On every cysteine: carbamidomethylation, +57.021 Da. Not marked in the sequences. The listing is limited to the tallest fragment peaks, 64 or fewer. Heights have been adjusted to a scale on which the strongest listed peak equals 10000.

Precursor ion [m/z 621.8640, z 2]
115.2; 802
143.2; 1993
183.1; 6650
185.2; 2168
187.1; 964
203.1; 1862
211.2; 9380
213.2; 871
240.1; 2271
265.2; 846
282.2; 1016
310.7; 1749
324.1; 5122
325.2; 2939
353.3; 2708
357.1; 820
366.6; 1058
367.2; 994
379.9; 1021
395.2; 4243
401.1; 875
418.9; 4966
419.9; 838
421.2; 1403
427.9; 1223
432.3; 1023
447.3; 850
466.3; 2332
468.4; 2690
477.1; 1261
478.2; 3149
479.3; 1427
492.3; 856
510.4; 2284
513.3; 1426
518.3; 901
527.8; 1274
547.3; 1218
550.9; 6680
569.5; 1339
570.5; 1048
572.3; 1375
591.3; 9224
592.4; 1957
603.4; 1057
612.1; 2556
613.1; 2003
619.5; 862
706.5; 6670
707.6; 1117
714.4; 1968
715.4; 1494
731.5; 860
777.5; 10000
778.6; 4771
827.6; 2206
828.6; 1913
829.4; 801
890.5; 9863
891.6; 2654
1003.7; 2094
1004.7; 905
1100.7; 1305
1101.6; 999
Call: AAPLLADLGRVF (almost certain, 99%)
Modifications: none
Chemical formula: C58H95N15O15
Intensity explained: 46%
Measured neutral mass: 1241.713 Da
Order not shown by the fragments: V11-F12
Interpreted peaks: 265.2 [y2] | 421.2 [y3] | 478.2 [y4] | 591.3 [y5] | 706.5 [y6] | 777.5 [y7] | 890.5 [y8] | 1003.7 [y9] | 1100.7 [y10] | 550.9 [y10 2+] | 143.2 [b2] | 240.1 [b3] | 353.3 [b4] | 466.3 [b5] | 592.4 [y5 isotope] | 707.6 [y6 isotope] | 778.6 [y7 isotope] | 891.6 [y8 isotope] | 1004.7 [y9 isotope] | 1101.6 [y10 isotope]

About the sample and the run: In terms of species, the sample is from Methylorubrum extorquens PA1. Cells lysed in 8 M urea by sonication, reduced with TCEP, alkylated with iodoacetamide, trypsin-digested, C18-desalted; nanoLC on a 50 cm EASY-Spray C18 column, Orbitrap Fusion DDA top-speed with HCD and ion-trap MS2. The sample: strain: PA1; material: bacterial cells; setting: in planta (Arabidopsis thaliana phyllosphere). Protein cleavage by trypsin. Setup: Orbitrap Fusion, HCD. Fragment tolerance: 0.5 m/z.